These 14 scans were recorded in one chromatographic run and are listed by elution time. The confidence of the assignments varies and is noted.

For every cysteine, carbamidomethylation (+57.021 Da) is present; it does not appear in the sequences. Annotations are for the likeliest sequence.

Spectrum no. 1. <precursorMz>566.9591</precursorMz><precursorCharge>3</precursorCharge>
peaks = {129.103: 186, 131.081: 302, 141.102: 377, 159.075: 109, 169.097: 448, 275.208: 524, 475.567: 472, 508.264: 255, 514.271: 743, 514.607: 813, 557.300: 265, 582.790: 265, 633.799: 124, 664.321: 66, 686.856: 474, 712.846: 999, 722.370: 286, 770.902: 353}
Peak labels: {"y2 +KK": 275.208, "y10^2+": 557.300, "y13^2+ +STA": 686.856, "y14^2+ +A": 722.370, "y15^2+ +P": 770.902, "y15^3+": 514.271, "b2 +SA": 159.075, "b15^2+": 712.846, "y1-H2O": 129.103, "a2": 131.081, "AP-CO internal": 141.102, "AP internal": 169.097, "y15^3+ isotope": 514.607}
Peptide call: SAPASTAPANPDKTDKK, 90%
Organism: Pseudomonas putida
Order not fixed by the main ion series: S1-A2, S5-A7, P8-D15

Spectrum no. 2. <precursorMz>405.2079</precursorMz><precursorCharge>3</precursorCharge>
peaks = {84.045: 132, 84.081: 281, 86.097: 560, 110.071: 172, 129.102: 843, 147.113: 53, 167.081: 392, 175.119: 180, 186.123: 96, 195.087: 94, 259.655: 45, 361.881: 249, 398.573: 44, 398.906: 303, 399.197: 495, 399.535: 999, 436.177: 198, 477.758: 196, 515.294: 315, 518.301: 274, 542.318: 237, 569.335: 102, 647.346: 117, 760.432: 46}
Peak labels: {"y1 +R": 175.119, "y4 +SQK": 518.301, "y4^2+": 259.655, "y5 +E": 647.346, "y6 +L": 760.432, "y8^2+ +GH": 477.758, "b4-H2O": 436.177, "precursor-NH3^3+": 399.535, "GH internal": 195.087, "imm. E-H2O": 84.045, "imm. K-NH3": 84.081, "imm. L/I": 86.097, "imm. H": 110.071}
Peptide call: QMGHLESQKR, 99%
Organism: Pseudomonas putida
Order not fixed by the main ion series: Q1-M2, G3-H4, S7-K9

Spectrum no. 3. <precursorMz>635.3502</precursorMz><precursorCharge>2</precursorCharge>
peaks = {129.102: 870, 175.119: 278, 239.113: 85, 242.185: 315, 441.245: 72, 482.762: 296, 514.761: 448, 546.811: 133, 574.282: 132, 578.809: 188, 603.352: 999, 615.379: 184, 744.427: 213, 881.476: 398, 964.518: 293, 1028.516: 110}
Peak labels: {"y1 +R": 175.119, "y5": 615.379, "y6 +E": 744.427, "y7 +H": 881.476, "y7^2+": 441.245, "y8 +M(ox)": 1028.516, "y8^2+": 514.761, "y9^2+ +K": 578.809, "b2 +LK": 242.185, "y8-CH4SO": 964.518, "y8-CH4SO^2+": 482.762, "y9-CH4SO^2+": 546.811, "precursor-CH4SO^2+": 603.352}
Peptide call: LKM(ox)HELEVVR, 99%
Organism: Pseudomonas putida
Order not fixed by the main ion series: L6-V9

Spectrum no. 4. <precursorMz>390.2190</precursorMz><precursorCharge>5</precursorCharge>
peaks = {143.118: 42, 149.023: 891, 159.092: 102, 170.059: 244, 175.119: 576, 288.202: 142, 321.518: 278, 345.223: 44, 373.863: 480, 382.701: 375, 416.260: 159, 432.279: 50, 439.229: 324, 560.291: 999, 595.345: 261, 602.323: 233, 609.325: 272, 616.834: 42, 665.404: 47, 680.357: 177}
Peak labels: {"y1 +R": 175.119, "y2 +L": 288.202, "y3 +Q": 416.260, "y5 +GE": 602.323, "b8^2+": 439.229, "b10^2+ +IE": 560.291, "b10^3+": 373.863, "b11^2+ +I": 616.834}
Peptide call: RRNNAAHGIEIIGEQLR, 90%
Organism: Pseudomonas putida
Order not fixed by the main ion series: R1-G8, I9-E10, G13-E14

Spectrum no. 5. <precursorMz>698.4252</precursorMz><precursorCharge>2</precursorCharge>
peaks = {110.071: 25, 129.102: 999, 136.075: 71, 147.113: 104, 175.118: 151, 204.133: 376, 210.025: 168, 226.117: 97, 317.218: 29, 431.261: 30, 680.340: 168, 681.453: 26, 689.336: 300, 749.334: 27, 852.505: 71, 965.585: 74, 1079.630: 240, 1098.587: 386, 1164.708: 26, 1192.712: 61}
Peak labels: {"y1 +K": 147.113, "y2 +G": 204.133, "y3 +I": 317.218, "y4 +N": 431.261, "b8": 852.505, "b9 +I": 965.585, "b10 +N": 1079.630, "b11 +I": 1192.712, "y1-H2O": 129.102}
Peptide call: VRNVIVNGINIGK, 99%
Order not fixed by the main ion series: V1-G8

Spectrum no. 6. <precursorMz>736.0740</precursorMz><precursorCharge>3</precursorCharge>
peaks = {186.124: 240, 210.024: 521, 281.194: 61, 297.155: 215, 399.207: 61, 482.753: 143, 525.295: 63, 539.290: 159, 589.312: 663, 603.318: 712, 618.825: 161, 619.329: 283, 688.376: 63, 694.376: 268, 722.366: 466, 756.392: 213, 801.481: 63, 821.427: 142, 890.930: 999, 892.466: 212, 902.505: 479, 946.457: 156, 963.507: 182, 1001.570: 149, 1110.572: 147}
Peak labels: {"y5": 589.312, "y6 +V": 688.376, "y8 +TL": 902.505, "y9 +V": 1001.570, "b9^2+": 482.753, "b10^2+ +L": 539.290, "b11^2+ +Q": 603.318, "b13-H2O^2+": 694.376}
Peptide call: ARLEQAHTGLQVTLVPMVSR, 90%
Organism: Pseudomonas putida
Order not fixed by the main ion series: A1-G9, T13-L14, P16-R20

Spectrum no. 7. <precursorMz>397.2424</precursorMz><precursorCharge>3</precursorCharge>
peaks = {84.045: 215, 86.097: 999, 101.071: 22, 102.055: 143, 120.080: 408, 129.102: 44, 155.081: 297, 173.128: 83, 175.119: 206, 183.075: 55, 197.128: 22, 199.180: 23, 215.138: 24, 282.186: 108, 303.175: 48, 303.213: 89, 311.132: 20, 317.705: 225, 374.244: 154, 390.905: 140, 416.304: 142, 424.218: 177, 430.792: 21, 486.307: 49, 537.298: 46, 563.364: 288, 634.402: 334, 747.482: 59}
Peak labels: {"y1 +R": 175.119, "y2 +K": 303.213, "y4 +FI": 563.364, "y4^2+": 282.186, "y5 +A": 634.402, "y5^2+": 317.705, "y6 +L": 747.482, "y6^2+": 374.244, "y7^2+ +I": 430.792, "y8-H2O^2+": 486.307, "b2-NH3": 183.075, "b3-H2O": 311.132, "b4-H2O": 424.218, "b5-H2O": 537.298, "a1": 101.071, "precursor-H2O^3+": 390.905, "imm. E-H2O": 84.045, "imm. L/I": 86.097, "imm. E": 102.055, "imm. F": 120.080}
Peptide call: QAEILAFIKR picked at isotope +1, 90%
Order not fixed by the main ion series: Q1-E3, F7-I8

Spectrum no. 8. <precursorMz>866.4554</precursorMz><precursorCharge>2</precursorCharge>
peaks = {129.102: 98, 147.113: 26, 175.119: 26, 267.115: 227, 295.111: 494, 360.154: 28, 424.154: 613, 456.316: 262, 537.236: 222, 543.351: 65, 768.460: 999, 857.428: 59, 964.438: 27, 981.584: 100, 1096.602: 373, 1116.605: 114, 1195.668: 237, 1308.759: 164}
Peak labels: {"y1 +K": 147.113, "y4 +PVI": 456.316, "y5 +S": 543.351, "y7 +PQ": 768.460, "y9 +NV": 981.584, "y10 +D": 1096.602, "y11 +V": 1195.668, "y12 +L": 1308.759, "b2 +M(ox)F": 295.111, "b3 +E": 424.154, "b4 +L": 537.236, "b8": 964.438, "y1-H2O": 129.102, "b3-CH4SO": 360.154, "a2": 267.115}
Peptide call: M(ox)FELVDNVPQSPVIK, 99%
Organism: Pseudomonas putida
Order not fixed by the main ion series: M1-F2, N7-V8, P9-Q10, P12-I14

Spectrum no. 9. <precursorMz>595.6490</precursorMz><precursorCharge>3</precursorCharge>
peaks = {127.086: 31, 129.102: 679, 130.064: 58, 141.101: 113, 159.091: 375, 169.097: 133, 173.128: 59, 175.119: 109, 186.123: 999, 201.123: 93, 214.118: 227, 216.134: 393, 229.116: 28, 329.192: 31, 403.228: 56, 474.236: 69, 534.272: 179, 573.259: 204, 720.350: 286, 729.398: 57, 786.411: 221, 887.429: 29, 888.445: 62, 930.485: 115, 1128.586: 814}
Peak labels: {"y1 +R": 175.119, "y3 +VE": 403.228, "y4 +M": 534.272, "y5 +W": 720.350, "y7 +PL": 930.485, "y9 +PT": 1128.586, "y13^2+": 786.411, "b2 +NV": 214.118, "a2": 186.123, "LS-CO internal": 173.128, "LS internal": 201.123, "SK internal": 216.134, "DL internal": 229.116, "imm. W": 159.091}
Peptide call: NVDLSKPTPLWMVER, 99%
Organism: Pseudomonas putida
Order not fixed by the main ion series: N1-V2, D3-K6, P7-T8, P9-L10, V13-E14

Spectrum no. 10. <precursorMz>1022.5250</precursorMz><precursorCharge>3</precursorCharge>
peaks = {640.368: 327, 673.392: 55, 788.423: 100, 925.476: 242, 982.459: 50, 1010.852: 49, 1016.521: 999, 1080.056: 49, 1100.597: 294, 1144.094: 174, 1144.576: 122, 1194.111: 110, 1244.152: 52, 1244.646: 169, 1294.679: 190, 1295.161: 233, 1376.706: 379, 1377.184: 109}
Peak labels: {"y6": 673.392, "y7 +D": 788.423, "y8 +H": 925.476, "y19^2+": 1080.056, "y20^2+ +Q": 1144.094, "y22^2+ +TV": 1244.152, "y23^2+ +T": 1294.679, "b22-H2O^2+": 1244.646, "precursor-H2O^3+": 1016.521}
Peptide call: EGKYTTVQLHIVAESENQLHDINSALR, 90%
Organism: Pseudomonas putida
Order not fixed by the main ion series: E1-Y4, T6-V7, L9-L19, I22-R27

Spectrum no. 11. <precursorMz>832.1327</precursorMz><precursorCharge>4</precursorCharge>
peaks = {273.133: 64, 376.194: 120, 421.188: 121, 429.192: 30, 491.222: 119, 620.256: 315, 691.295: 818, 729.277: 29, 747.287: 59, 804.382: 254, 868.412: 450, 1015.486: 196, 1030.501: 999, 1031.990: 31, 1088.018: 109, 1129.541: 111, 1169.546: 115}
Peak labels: {"y3 +NSR": 376.194, "y4 +D": 491.222, "y5 +E": 620.256, "y6 +A": 691.295, "y7 +I": 804.382, "y15^2+": 868.412, "y18^2+ +PNL": 1030.501, "y19^2+ +D": 1088.018, "y20^2+ +Y": 1169.546, "b3 +NWQ": 429.192, "b6 +CGT": 747.287, "b6-H2O": 729.277, "a2": 273.133}
Peptide call: NWQCGTLQYDPNLPERLDASYIAEDNSR, 90%
Organism: Pseudomonas putida
Order not fixed by the main ion series: N1-Q3, C4-T6, L7-Q8, P11-L13, P14-Y21, N26-R28

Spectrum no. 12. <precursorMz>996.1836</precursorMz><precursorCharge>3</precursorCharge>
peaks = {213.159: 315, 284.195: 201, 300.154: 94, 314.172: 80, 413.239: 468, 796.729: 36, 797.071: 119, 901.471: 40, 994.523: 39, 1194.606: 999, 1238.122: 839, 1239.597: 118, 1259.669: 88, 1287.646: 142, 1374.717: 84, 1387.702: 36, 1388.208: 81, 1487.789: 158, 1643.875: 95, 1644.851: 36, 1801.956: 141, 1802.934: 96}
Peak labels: {"y11": 1259.669, "y12 +D": 1374.717, "y13 +I": 1487.789, "y15 +GV": 1643.875, "y17 +SA": 1801.956, "y17^2+": 901.471, "y19^2+ +SV": 994.523, "y23^2+": 1194.606, "y24^2+ +S": 1238.122, "y25^2+ +V": 1287.646, "y27^2+ +AE": 1387.702, "b2 +VL": 213.159, "b3 +A": 284.195, "b4 +E": 413.239, "AEV internal": 300.154, "LAE internal": 314.172, "y27^2+ isotope": 1388.208}
Peptide call: VLAEVSPSSESVSAGVIDAEVQDKAVLMR, 90%
Organism: Pseudomonas putida
Order not fixed by the main ion series: V1-L2, P7-E10, S11-V12, S13-A14, G15-V16, A19-R29

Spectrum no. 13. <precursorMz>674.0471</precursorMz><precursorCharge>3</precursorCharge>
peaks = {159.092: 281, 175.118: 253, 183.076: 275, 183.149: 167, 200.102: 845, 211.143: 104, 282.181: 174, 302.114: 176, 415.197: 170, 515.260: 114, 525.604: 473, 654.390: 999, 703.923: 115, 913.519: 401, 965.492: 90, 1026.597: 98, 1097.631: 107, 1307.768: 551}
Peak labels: {"y9": 913.519, "y10 +I": 1026.597, "y11 +A": 1097.631, "y13 +PL": 1307.768, "y13^2+": 654.390, "y14^2+ +V": 703.923, "b2 +AQ": 200.102, "b2-NH3": 183.076, "PL-CO internal": 183.149, "PL internal": 211.143, "PLA internal": 282.181, "DW internal": 302.114, "IDW internal": 415.197, "imm. W": 159.092}
Peptide call: AQIDWVPLAIGAVRPTQGK, 45%; AQIDWVPLALGAVRPTQGK, 45%
The sequence fits with Ile and with Leu.

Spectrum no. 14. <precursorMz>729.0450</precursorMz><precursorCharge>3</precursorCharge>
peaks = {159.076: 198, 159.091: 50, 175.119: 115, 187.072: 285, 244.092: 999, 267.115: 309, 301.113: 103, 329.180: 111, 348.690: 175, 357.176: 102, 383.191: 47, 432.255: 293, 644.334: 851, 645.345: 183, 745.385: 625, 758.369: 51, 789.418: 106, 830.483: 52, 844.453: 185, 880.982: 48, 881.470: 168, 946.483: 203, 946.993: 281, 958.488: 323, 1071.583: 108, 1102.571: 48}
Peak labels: {"y1 +R": 175.119, "y4 +GVT": 432.255, "y6 +PD": 644.334, "y7 +T": 745.385, "y8 +V": 844.453, "y9 +N": 958.488, "y10 +L": 1071.583, "b2 +DA": 187.072, "b3 +G": 244.092, "b4 +L": 357.176, "a2": 159.076, "a4": 329.180, "PEGV internal": 383.191}
Peptide call: DAGLPEGVFEVLNVTPDGVTR, 99%
Organism: Pseudomonas putida
Order not fixed by the main ion series: D1-A2, P5-V11, P16-D17, G18-T20

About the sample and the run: The biological material was derived from Pseudomonas putida KT2440. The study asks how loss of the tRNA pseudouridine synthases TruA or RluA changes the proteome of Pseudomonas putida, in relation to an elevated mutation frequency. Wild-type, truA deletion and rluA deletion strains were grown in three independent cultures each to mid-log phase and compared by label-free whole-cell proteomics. Sample details: strain: PaW85 (KT2440 isogenic); material: whole cells; genotype: rluA deletion; medium: M9 glucose + casamino acids; time: mid-log phase. Digestion enzyme: trypsin. Tandem mass spectra were obtained on LTQ Orbitrap XL.